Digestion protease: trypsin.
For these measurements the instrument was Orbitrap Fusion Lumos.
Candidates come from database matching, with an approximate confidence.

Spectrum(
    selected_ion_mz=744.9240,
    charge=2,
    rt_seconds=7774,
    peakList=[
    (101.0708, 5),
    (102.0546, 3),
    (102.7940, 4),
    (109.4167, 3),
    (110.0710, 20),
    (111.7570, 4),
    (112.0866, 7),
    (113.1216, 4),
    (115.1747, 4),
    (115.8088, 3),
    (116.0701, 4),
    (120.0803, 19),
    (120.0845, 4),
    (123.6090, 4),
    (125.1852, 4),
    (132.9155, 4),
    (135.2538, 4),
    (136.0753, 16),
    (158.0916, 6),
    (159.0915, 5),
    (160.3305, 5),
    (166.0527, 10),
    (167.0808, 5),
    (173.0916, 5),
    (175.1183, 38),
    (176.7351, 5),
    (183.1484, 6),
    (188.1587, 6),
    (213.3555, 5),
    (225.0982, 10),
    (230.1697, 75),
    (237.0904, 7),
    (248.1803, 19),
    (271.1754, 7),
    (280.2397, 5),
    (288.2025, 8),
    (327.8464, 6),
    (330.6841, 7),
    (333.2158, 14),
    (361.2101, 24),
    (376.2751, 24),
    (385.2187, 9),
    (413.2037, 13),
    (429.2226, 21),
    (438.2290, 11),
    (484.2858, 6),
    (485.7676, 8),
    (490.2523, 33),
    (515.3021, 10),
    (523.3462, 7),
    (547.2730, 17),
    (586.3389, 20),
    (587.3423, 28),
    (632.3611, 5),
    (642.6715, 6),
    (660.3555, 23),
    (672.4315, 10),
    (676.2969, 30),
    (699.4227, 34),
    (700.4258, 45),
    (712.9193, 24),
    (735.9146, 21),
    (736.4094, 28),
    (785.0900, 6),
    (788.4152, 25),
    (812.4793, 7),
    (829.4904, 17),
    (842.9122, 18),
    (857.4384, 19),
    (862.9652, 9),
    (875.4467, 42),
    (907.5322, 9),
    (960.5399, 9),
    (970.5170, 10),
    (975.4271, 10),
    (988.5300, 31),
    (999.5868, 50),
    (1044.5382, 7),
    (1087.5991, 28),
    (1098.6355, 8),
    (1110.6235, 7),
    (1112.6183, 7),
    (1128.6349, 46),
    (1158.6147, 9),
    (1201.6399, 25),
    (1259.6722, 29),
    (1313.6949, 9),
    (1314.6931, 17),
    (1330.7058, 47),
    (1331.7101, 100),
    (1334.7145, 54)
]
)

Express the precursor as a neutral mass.
That works out to 1487.833 Da: (m/z − 1.00728) × 2.

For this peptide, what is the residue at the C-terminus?
Arginine (R)

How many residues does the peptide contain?
Its length is 11 residues.

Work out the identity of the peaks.
175.1183 is y1 +R; 288.2025 is y2 +L; 829.4904 is y7; 999.5868 is y9 +GL; 1128.6349 is y10 +E; 361.2101 is b1 +(+229.16)-M; 490.2523 is b2 +E; 547.2730 is b3 +G; 660.3555 is b4 +L; 788.4152 is b5 +Q; 875.4467 is b6 +S; 988.5300 is b7 +L; 1087.5991 is b8 +V; 1201.6399 is b9 +N; 158.0916 is y1-NH3; 271.1754 is y2-NH3; 385.2187 is y3-NH3; 484.2858 is y4-NH3; 1110.6235 is y10-H2O; 857.4384 is b6-H2O; 970.5170 is b7-H2O; 333.2158 is a1; 632.3611 is a4; 960.5399 is a7; 735.9146 is precursor-H2O++; 736.4094 is precursor-NH3++; 101.0708 is immonium Q; 102.0546 is immonium E; 112.0866 is immonium R-NH3; 230.1697 is whole tag

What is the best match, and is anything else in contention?
(+229.16)-MEGLQSLVNLR
Assignment confidence: confident, 99%

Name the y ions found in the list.
y1, y2, y7, y9 and y10.

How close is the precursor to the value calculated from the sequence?
With a calculated m/z of 744.9239, the error comes to +0.1 ppm.

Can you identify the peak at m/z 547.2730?
m/z 547.2730 is assigned as b3, that is, the first 3 residues (MEG), charge 1+.